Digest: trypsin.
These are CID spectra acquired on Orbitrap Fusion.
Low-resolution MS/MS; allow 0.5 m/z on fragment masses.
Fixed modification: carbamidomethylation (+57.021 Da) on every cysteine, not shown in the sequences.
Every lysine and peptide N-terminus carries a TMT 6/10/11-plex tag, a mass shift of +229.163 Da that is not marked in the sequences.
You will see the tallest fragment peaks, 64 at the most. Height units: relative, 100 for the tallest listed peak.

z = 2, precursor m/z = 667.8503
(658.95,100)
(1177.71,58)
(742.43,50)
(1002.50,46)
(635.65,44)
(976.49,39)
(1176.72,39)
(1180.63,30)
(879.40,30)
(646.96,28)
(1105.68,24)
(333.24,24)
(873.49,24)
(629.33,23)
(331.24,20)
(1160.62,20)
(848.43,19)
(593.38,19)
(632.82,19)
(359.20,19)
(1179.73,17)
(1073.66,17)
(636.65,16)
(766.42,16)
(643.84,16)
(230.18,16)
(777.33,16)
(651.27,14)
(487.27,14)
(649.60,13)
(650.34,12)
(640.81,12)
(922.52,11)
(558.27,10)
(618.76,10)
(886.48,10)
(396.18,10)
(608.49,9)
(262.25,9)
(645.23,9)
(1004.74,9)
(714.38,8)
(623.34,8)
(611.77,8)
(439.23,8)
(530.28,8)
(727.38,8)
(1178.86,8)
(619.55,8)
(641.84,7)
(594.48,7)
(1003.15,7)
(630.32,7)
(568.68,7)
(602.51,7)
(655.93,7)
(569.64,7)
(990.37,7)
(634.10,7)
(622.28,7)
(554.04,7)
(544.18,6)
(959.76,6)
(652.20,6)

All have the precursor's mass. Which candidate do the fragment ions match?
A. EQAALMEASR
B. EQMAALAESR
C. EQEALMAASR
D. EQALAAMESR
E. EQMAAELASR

A, i.e. EQAALMEASR. Matched b and y ion counts: 15 for A, 9 for B, 9 for C, 11 for D and 10 for E.

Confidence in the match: 0.99
Annotated peaks:
y2 262.25
a1 331.24
y3 333.24
b1 359.20
b2 487.27
a3 530.28
b3 558.27
y5 593.38
y5 13C 594.48
b4 629.33
b4 13C 630.32
parent-H2O++ 658.95
b5 742.43
y7 777.33
y8 848.43
b6 873.49
y9 976.49
b7 1002.50
b8 1073.66
b9 1160.62